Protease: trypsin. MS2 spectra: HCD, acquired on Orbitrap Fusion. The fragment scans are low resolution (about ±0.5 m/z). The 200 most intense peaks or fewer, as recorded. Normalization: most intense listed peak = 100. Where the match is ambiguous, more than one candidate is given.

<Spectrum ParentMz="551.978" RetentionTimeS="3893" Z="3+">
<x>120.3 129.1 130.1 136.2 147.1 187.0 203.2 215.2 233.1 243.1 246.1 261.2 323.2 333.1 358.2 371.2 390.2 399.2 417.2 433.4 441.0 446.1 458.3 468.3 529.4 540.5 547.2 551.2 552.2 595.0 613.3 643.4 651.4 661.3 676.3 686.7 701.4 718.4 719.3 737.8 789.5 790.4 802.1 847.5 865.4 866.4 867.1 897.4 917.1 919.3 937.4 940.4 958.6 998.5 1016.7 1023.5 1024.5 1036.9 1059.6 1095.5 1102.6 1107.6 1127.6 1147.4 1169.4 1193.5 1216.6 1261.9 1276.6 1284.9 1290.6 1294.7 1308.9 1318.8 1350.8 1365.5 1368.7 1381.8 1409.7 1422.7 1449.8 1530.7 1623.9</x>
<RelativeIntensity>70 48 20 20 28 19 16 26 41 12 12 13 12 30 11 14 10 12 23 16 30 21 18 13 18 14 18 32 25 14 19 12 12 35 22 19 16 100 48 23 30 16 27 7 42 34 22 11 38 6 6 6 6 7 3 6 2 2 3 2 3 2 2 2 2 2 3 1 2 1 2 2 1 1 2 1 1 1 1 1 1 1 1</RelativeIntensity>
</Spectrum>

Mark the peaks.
[(147.1, "y1 +K"), (246.1, "y2 +V"), (333.1, "y3 +S"), (547.2, "y5 +TL"), (865.4, "y8 +FGN"), (433.4, "y8(2+)"), (1023.5, "y10 +SA"), (371.2, "b3 +LKE"), (243.1, "b4(2+) +I"), (789.5, "b7 +FSA"), (1107.6, "b10 +FGN"), (129.1, "y1-H2O"), (529.4, "y5-H2O"), (643.4, "y6-H2O"), (847.5, "y8-H2O"), (613.3, "b5-H2O"), (661.3, "y6 or b12(2+)"), (701.4, "b6-NH3 or y7-NH3"), (718.4, "y7 or b6"), (120.3, "imm F"), (790.4, "b7 M+1"), (1024.5, "y10 M+1")]

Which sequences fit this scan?
LKEIFSAFGNTLSVK (99%)

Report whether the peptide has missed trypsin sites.
After K2; 1 in total.

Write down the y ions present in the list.
y1, y2, y3, y5, y8 and y10.